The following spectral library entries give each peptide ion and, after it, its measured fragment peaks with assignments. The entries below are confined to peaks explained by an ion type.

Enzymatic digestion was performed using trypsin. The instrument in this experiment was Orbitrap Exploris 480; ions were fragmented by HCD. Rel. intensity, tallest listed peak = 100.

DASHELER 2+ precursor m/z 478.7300
<pre>
110.072|46 <Imm-H>
112.087|4 <Imm-R-17>
158.093|4 <y1-17>
159.077|56 <a2>
175.120|33 <y1>
187.072|38 <b2>
197.104|7 <int(SH-28)>
225.099|16 <int(SH)>
246.109|4 <a3>
267.111|5 <int(HE)>
274.104|4 <b3>
304.163|6 <y2>
342.179|94 <y5(2+)>
354.142|5 <int(SHE)>
376.690|15 <y6-18(2+)>
383.170|9 <a4>
385.695|81 <y6(2+)>
393.153|6 <b4-18>
411.163|9 <b4>
412.206|6 <y7-18(2+)>
417.251|36 <y3>
421.214|36 <y7(2+)>
469.718|23 <precursor-18(2+)>
512.212|4 <a5>
528.276|9 <y4-18>
540.208|13 <b5>
546.291|100 <y4>
653.289|5 <b6>
666.325|3 <y5-17>
683.351|57 <y5>
753.357|3 <y6-17>
770.383|57 <y6>
782.331|5 <b7>
</pre>
Chance of being right: 0.99